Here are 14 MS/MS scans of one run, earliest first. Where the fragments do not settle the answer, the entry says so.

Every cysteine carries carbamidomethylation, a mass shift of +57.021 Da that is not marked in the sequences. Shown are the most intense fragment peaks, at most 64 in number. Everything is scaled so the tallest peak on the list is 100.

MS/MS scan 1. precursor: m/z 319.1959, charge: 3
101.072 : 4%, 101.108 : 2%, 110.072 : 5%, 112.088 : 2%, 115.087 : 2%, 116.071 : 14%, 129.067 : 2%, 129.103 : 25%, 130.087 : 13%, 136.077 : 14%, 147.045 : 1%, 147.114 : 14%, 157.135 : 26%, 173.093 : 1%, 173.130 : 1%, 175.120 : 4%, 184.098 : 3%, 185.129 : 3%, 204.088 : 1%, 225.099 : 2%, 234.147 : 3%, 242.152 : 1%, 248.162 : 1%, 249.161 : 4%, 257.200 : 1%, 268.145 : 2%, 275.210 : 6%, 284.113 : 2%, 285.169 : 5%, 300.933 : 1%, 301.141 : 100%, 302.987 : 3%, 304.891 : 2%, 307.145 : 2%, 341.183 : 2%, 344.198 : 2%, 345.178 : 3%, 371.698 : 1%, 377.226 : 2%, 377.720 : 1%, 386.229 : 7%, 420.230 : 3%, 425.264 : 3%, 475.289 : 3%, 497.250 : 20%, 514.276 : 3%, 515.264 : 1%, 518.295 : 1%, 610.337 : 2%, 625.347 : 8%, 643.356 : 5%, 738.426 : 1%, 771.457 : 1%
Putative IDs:
1) AIGARPDKK, 95%
Interpreted peaks:
imm(K) 101.108
imm(R-17) 112.088
y1-18 129.103
y1-17 130.087
y1 147.114
a2 157.135
b2 185.129
b3 242.152
y2-18 257.200
y2 275.210
internal GAR 285.169
internal PDK 341.183
y7-18^2 377.226
y7-17^2 377.720
y7^2 386.229
y7 771.457

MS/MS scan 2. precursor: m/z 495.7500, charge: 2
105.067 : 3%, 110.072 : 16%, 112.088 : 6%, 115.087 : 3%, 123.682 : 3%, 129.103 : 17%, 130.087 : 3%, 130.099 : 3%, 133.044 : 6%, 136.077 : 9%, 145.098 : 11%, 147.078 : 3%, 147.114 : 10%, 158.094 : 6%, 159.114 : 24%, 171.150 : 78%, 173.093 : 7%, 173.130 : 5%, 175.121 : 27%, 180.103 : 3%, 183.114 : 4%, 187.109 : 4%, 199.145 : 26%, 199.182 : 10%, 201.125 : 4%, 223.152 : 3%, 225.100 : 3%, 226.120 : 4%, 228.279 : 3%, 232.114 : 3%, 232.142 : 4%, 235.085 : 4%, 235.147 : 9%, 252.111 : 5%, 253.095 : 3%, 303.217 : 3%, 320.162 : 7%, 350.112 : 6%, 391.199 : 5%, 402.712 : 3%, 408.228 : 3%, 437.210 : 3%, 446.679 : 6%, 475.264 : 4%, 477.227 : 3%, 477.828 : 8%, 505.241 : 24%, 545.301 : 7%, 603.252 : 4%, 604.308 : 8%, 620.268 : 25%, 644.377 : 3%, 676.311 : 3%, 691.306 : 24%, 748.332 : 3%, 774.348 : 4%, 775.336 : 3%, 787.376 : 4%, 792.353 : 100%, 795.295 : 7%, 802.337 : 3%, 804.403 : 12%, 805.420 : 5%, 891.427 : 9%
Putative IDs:
1) VVTADNSER, 99%
Interpreted peaks:
imm(R-17) 112.088
internal TA-28 145.098
y1-17 158.094
a2 171.150
internal TA 173.093
internal VT-28 173.130
y1 175.121
internal VT-18 183.114
b2 199.145
internal VT 201.125
y3 391.199
y8-18^2 437.210
y4 505.241
y5 620.268
y6 691.306
y7-18 774.348
y7-17 775.336
y7 792.353
y8 891.427

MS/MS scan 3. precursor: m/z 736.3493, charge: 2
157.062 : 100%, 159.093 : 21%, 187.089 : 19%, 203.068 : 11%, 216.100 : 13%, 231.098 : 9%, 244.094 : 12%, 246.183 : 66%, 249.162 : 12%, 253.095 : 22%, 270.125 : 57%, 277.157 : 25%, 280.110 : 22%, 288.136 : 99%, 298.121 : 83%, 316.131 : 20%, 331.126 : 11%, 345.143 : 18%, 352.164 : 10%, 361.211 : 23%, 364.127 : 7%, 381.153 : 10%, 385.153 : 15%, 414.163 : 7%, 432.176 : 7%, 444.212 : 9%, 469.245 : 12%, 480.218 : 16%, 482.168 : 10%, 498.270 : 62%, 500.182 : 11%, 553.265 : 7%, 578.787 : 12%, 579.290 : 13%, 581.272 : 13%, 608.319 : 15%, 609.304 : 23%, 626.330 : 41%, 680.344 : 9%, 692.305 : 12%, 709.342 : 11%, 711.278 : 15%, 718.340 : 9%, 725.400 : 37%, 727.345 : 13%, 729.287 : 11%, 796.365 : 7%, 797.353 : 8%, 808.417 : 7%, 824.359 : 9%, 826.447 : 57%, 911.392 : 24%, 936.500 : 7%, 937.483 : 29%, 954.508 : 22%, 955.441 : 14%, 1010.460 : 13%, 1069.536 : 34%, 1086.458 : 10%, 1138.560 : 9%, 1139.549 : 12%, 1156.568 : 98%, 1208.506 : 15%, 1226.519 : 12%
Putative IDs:
1) EWSDQTVQHDVK, 99%
Interpreted peaks:
imm(W) 159.093
internal SD 203.068
internal DQ-28 216.100
internal DQ 244.094
y2 246.183
internal HD 253.095
a2 288.136
b2-18 298.121
b2 316.131
internal SDQ 331.126
internal DQT 345.143
internal HDV 352.164
y3 361.211
internal QHD 381.153
b3-18 385.153
internal SDQT 432.176
internal DQTV 444.212
y8-17^2 469.245
y4 498.270
b4-18 500.182
y10^2 578.787
y10^2+i 579.290
y5-18 608.319
y5-17 609.304
y5 626.330
y6 725.400
p-18^2 727.345
b6-18 729.287
y7 826.447
y8-18 936.500
y8-17 937.483
y8 954.508
y9 1069.536
y10-18 1138.560
y10-17 1139.549
y10 1156.568
b10-18 1208.506
b10 1226.519

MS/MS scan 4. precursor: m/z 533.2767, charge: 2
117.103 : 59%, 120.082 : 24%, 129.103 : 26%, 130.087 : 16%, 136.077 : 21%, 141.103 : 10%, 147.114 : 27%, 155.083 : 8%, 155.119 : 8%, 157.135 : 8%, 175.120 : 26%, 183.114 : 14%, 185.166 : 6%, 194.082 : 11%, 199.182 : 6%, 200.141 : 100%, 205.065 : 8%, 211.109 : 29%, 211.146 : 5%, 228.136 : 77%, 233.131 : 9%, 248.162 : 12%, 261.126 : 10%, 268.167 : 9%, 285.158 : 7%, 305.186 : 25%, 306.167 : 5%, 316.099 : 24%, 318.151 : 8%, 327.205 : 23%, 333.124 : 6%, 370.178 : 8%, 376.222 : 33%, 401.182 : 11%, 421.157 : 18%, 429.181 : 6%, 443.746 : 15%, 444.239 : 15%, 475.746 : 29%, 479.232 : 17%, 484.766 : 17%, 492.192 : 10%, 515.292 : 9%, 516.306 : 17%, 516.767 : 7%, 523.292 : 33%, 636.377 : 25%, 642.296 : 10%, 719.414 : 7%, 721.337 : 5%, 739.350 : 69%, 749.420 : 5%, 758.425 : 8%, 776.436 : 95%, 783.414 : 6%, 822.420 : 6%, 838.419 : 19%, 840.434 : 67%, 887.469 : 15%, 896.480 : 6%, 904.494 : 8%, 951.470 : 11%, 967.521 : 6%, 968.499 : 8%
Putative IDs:
1) NLVPYCATK, 99%
Interpreted peaks:
y1-18 129.103
y1-17 130.087
imm(Y) 136.077
y1 147.114
a2 200.141
b2-17 211.109
b2 228.136
y2 248.162
b3 327.205
internal CAT 333.124
y6^2 370.178
internal PYC 421.157
y4 479.232
internal PYCA 492.192
y5 642.296
y6-18 721.337
y6 739.350
y7 838.419

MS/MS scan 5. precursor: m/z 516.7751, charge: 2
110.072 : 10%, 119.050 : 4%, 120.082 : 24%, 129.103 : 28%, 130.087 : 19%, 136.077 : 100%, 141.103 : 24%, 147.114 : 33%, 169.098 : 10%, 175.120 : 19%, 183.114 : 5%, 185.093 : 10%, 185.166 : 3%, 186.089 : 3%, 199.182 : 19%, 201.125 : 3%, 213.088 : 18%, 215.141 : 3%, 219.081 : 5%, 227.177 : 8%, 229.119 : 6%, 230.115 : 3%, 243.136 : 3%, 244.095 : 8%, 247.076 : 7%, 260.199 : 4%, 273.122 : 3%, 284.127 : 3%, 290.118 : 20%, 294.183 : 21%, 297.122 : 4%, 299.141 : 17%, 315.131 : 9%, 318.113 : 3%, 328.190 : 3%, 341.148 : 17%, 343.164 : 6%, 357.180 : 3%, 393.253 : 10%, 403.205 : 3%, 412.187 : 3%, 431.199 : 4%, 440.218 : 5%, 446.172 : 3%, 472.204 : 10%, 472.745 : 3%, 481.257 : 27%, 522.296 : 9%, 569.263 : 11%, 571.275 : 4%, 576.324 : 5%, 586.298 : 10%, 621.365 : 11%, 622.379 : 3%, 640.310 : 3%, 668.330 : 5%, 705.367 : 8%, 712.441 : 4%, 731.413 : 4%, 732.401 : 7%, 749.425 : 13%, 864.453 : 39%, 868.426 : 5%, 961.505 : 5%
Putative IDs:
1) APDQVEVFK, 99%
Interpreted peaks:
imm(F) 120.082
y1-18 129.103
y1-17 130.087
a2 141.103
y1 147.114
b2 169.098
b3 284.127
y2 294.183
internal VEV 328.190
internal PDQ 341.148
internal DQV 343.164
internal QVE 357.180
y3 393.253
b4 412.187
internal PDQV 440.218
internal DQVE 472.204
y8-17^2 472.745
y8^2 481.257
y4 522.296
internal PDQVE 569.263
y5 621.365
internal PDQVEV 668.330
y6-18 731.413
y6-17 732.401
y6 749.425
y7 864.453
b8-18 868.426
y8 961.505

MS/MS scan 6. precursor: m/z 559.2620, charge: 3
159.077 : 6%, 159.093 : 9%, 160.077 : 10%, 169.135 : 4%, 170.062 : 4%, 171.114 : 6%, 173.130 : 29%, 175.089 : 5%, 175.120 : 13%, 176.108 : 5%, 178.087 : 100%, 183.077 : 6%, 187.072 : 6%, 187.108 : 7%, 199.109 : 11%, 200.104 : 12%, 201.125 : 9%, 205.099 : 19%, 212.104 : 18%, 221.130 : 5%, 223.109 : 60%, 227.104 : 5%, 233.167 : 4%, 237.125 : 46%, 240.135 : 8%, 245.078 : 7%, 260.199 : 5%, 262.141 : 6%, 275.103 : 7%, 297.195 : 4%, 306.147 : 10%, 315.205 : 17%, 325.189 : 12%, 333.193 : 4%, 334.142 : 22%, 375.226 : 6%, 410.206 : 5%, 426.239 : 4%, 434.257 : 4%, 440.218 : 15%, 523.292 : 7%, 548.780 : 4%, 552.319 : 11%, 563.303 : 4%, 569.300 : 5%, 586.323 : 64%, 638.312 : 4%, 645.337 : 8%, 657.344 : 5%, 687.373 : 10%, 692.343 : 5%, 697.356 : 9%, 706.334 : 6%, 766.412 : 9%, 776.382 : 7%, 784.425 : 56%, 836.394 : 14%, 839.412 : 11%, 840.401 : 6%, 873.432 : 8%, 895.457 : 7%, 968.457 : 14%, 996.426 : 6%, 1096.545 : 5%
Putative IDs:
1) TYDAEKEFEEMRK, 90%
Interpreted peaks:
a2 237.125
y3 434.257
y8^2 548.780
y4 563.303
y5 692.343
y11^2 706.334
y6 839.412
y7 968.457
y8 1096.545

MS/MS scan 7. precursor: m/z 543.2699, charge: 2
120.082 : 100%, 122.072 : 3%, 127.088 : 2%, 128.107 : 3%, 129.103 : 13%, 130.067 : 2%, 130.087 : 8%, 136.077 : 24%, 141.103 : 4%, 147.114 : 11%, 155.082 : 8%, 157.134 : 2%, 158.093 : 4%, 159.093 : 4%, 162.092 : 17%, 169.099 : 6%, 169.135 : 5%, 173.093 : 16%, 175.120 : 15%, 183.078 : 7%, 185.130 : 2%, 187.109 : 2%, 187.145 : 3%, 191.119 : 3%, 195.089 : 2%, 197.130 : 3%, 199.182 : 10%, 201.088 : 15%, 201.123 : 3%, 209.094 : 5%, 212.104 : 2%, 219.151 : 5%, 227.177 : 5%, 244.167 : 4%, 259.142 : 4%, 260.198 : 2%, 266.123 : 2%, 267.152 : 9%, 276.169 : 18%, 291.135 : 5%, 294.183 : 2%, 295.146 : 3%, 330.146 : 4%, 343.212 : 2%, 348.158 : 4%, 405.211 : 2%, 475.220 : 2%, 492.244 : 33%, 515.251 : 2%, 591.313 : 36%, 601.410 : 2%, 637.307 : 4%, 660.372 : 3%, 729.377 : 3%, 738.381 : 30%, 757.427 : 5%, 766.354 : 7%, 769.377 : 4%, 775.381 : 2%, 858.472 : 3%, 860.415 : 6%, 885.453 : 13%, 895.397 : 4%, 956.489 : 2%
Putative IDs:
1) EAFFVSETR, 99%
Interpreted peaks:
imm(F) 120.082
y1-17 158.093
internal VS-18 169.099
a2 173.093
y1 175.120
b2-18 183.078
internal VS 187.109
b2 201.088
y2-17 259.142
internal FF-28 267.152
y2 276.169
internal FF 295.146
b3-18 330.146
b3 348.158
y3 405.211
y4-17 475.220
y4 492.244
y5 591.313
y6 738.381
y7 885.453
y8 956.489

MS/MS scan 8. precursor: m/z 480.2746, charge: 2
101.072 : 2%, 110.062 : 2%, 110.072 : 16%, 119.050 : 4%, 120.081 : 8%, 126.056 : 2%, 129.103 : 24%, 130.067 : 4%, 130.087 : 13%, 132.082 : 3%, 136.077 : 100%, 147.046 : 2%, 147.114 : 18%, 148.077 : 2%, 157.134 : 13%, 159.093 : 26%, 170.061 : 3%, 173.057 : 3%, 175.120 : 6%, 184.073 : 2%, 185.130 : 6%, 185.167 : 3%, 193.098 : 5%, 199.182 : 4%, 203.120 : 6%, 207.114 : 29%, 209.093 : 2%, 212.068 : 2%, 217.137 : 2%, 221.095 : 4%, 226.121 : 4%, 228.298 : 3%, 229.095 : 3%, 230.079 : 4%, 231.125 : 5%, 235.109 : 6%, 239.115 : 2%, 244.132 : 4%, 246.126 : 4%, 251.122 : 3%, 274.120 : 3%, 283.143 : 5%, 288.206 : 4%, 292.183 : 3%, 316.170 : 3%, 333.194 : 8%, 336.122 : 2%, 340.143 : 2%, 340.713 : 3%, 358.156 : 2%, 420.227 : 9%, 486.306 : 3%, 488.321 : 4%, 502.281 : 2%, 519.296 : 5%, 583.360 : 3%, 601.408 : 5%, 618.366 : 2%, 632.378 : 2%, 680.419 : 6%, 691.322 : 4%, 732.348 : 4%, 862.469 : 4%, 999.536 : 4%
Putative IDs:
1) NNLVQLMK, 90%
Interpreted peaks:
imm(Q) 101.072
y1-18 129.103
y1-17 130.087
y1 147.114
b2-17 212.068
b2 229.095
y4 519.296
y5 618.366

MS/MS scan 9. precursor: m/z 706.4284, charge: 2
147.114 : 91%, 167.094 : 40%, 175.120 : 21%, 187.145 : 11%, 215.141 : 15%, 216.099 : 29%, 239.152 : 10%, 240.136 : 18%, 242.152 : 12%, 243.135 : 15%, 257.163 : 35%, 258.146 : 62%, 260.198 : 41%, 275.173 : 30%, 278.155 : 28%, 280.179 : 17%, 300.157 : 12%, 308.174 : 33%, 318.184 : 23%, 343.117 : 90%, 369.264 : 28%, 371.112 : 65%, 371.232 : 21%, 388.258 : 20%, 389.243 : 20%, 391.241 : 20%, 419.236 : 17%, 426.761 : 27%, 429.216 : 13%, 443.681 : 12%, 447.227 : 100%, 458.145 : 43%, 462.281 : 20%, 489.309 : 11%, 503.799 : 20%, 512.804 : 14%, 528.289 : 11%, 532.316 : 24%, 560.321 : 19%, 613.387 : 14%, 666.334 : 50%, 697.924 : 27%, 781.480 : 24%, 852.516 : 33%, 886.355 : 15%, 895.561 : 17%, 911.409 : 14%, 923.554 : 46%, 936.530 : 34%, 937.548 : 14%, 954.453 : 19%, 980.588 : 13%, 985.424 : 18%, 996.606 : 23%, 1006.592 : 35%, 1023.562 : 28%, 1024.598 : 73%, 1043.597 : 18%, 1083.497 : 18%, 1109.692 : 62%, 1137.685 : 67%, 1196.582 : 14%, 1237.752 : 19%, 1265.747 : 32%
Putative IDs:
1) VLRPFPAAATLQK, 99%
Interpreted peaks:
y1 147.114
internal PAA 240.136
y2-18 257.163
y2-17 258.146
y2 275.173
b3 369.264
y3-17 371.232
y3 388.258
b7^2 391.241
b8^2 426.761
b9^2 462.281
y4 489.309
b10-18^2 503.799
b10^2 512.804
b5 613.387
p-17^2 697.924
b7 781.480
b8 852.516
a9 895.561
b9 923.554
a10 996.606
b10-18 1006.592
b10 1024.598
y10 1043.597
a11 1109.692
b11 1137.685
a12 1237.752
b12 1265.747

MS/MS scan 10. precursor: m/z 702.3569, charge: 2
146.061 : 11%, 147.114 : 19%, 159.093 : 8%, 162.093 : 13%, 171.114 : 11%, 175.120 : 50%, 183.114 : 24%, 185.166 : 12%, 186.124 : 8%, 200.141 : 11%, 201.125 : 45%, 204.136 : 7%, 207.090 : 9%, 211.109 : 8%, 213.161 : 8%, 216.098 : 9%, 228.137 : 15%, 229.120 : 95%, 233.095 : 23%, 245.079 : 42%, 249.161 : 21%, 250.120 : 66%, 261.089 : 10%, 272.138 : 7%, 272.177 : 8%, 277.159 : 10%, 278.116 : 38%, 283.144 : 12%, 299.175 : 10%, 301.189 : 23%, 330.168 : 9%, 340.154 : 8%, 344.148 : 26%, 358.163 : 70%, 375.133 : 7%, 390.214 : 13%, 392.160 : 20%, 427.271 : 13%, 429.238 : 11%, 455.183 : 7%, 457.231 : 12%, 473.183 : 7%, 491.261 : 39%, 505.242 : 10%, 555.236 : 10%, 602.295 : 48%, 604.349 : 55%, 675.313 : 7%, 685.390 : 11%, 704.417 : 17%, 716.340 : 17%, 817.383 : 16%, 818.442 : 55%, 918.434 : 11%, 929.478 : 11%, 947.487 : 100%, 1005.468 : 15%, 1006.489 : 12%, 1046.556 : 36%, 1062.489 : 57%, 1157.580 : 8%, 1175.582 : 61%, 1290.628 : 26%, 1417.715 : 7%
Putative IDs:
1) IDEVEDVLTTNR, 99%
Interpreted peaks:
y1 175.120
internal VL-28 185.166
a2 201.125
b2-18 211.109
internal VL 213.161
internal TN 216.098
b2 229.120
internal DE 245.079
y2-17 272.138
a3 330.168
b3-18 340.154
internal DEV 344.148
b3 358.163
y3 390.214
a4 429.238
b4 457.231
y4 491.261
y5 604.349
y7 818.442
y8-18 929.478
y8 947.487
y9 1046.556
y10-18 1157.580
y11 1290.628

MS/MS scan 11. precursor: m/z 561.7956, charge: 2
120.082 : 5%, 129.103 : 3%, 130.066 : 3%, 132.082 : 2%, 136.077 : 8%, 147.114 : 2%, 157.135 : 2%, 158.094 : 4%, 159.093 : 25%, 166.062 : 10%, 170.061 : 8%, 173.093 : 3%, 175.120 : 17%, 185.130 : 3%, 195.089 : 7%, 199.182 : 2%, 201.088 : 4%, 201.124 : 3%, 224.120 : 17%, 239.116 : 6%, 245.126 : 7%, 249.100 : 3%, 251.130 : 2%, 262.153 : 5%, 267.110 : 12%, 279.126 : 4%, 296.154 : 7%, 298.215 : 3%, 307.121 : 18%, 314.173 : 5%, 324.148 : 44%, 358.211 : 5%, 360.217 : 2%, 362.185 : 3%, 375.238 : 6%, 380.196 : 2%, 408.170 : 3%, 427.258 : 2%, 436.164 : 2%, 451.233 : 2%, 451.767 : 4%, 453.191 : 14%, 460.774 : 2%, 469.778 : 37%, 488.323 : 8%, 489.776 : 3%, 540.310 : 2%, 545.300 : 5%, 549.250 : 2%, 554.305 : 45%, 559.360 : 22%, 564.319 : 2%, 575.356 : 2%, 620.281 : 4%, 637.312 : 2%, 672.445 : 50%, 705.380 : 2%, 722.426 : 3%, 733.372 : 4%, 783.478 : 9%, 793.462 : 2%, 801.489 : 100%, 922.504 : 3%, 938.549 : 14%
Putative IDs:
1) AEEAFSLISR, 90%
Interpreted peaks:
imm(F) 120.082
y1-17 158.094
a2 173.093
y1 175.120
b2 201.088
y2-17 245.126
y2 262.153
y3-17 358.211
y3 375.238
y4 488.323
y5 575.356
y6 722.426
y7 793.462
y8 922.504

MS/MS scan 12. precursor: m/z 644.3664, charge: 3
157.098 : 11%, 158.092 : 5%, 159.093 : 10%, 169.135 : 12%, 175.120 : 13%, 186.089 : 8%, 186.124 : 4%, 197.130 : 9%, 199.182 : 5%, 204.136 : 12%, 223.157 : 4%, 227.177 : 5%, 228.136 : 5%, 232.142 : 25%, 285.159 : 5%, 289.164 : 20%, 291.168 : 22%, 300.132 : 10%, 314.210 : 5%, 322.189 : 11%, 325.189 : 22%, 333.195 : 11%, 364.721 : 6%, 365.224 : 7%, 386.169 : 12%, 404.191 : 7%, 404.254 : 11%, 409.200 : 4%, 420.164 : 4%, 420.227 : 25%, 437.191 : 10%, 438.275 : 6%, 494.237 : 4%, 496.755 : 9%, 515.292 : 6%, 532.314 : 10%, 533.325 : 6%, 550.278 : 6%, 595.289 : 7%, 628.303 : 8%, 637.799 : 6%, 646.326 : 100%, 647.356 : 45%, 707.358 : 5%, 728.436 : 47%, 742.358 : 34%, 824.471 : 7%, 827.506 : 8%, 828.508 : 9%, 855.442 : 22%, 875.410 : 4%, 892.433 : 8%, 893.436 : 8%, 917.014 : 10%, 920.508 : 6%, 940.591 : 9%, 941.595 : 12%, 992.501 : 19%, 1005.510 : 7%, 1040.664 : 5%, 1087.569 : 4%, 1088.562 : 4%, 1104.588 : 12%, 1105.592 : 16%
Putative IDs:
1) VGQNLQDHVLVPVQISGK, 99%
Interpreted peaks:
b2 157.098
y2-18 186.124
y2 204.136
b3 285.159
y3 291.168
internal GQN 300.132
internal PVQ 325.189
y7^2 364.721
y4 404.254
internal PVQI 438.275
internal LQDH 494.237
y5-17 515.292
y5 532.314
y7 728.436
y8 827.506
y8+i 828.508
b8-17 875.410
b8 892.433
b8+i 893.436
y9 940.591
b10-17 1087.569
b10 1104.588
b10+i 1105.592

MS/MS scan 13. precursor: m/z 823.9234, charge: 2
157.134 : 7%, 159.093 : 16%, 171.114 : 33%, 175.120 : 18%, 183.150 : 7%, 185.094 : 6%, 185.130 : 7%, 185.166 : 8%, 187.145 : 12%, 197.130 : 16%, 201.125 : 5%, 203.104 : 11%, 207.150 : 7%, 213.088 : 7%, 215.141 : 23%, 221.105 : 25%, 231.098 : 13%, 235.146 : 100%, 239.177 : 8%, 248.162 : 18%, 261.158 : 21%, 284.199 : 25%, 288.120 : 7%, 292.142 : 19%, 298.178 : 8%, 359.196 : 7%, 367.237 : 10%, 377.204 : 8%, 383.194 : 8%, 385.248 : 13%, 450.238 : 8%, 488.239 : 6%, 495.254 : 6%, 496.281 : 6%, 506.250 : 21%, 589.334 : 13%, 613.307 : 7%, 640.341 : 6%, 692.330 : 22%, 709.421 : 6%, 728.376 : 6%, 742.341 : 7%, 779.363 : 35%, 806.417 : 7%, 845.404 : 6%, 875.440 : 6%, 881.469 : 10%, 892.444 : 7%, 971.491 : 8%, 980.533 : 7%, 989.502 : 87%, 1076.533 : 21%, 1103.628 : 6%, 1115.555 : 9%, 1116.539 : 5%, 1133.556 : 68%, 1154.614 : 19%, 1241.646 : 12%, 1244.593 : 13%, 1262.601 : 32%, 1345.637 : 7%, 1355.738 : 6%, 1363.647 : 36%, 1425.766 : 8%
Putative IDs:
1) GLLTEGSPLSWEETK, 99%
Interpreted peaks:
imm(W) 159.093
b2 171.114
internal SP 185.094
internal LT-28 187.145
internal LT-18 197.130
internal LS 201.125
internal TE-28 203.104
internal TE-18 213.088
internal LT 215.141
internal TE 231.098
y2 248.162
b3 284.199
internal TEG 288.120
internal SPL 298.178
y3-18 359.196
b4-18 367.237
y3 377.204
b4 385.248
y4-18 488.239
y8^2 495.254
b5-18 496.281
y4 506.250
internal PLSWE 613.307
b7-18 640.341
y5 692.330
internal PLSWEE 742.341
y6 779.363
y7 892.444
y8-18 971.491
y8 989.502
y9 1076.533
y10-18 1115.555
y10-17 1116.539
y10 1133.556
y11-18 1244.593
y11 1262.601
y12-18 1345.637
y12 1363.647

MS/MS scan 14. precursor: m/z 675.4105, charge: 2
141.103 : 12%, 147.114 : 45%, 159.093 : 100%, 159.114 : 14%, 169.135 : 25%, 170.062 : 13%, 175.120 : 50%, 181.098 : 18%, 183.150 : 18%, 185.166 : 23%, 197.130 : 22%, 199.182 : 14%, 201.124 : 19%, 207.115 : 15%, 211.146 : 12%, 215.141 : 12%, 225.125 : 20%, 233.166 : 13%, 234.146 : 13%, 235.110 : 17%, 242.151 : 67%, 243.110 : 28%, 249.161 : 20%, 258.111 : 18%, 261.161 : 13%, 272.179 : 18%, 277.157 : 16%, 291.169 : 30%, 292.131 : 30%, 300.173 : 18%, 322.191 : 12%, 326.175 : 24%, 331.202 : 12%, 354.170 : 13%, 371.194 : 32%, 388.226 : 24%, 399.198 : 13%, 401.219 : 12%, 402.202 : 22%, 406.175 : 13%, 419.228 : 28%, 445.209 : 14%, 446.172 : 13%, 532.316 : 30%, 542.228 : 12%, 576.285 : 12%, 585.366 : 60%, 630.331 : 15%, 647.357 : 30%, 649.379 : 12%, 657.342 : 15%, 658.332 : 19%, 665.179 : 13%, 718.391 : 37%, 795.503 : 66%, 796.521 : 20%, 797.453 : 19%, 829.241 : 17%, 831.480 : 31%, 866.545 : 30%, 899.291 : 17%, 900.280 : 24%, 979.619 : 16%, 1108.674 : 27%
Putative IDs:
1) LQELAPIPDLLK, 50%
2) LQELAPLPDLLK, 50%
Mass alone cannot separate the I and L versions.
Interpreted peaks for the first candidate:
y1 147.114
b2-17 225.125
b2 242.151
internal IPD 326.175
b3-17 354.170
b3 371.194
y5 585.366
y7 795.503
y8 866.545
y9 979.619
y10 1108.674

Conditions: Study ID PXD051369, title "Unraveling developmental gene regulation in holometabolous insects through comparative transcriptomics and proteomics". The biological source of the sample is Bombyx mori. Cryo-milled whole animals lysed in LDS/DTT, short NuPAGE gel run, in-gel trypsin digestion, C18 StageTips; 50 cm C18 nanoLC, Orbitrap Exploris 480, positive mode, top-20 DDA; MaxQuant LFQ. Sample details: material: whole animal; time: egg, freshly laid (white); stage: egg. Proteins were proteolysed with trypsin. The measurements used Orbitrap Exploris 480 as the mass spectrometer and HCD for fragmentation.